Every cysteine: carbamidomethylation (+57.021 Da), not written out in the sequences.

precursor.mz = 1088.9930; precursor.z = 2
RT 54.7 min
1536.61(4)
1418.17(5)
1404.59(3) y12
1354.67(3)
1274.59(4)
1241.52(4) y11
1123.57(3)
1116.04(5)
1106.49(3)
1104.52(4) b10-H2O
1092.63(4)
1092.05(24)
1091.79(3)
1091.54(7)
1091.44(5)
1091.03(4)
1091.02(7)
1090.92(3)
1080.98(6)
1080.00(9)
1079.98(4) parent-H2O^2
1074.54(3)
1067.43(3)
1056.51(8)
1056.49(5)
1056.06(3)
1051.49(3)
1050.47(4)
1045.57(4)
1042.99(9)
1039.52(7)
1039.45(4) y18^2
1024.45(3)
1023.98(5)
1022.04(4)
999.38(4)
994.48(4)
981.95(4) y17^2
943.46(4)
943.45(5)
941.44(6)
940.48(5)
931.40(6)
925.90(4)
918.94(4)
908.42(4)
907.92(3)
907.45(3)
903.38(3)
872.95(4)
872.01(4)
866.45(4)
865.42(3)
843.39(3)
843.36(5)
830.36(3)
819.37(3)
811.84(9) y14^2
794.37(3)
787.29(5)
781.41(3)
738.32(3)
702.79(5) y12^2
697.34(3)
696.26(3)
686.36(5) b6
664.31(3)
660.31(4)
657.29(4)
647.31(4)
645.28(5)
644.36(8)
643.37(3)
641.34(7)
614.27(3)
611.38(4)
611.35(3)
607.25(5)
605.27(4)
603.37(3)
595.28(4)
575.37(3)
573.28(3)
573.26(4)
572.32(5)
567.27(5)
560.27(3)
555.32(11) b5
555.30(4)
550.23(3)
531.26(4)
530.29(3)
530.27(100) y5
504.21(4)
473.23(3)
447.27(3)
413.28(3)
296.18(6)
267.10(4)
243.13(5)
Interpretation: VDIINMSYGEDCHIPNSGR
Conf.: 0.90
Chemical formula: C90H141N27O32S2
Intensity explained: 28%
Order taken from the database: I3-N5, G9-I14, P15-R19

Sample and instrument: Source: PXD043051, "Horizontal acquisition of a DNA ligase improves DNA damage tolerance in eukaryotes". Sample: Adineta vaga. The sample: material: whole animal soluble protein extract. Digestion of the proteins employed trypsin. MS used: timsTOF Pro.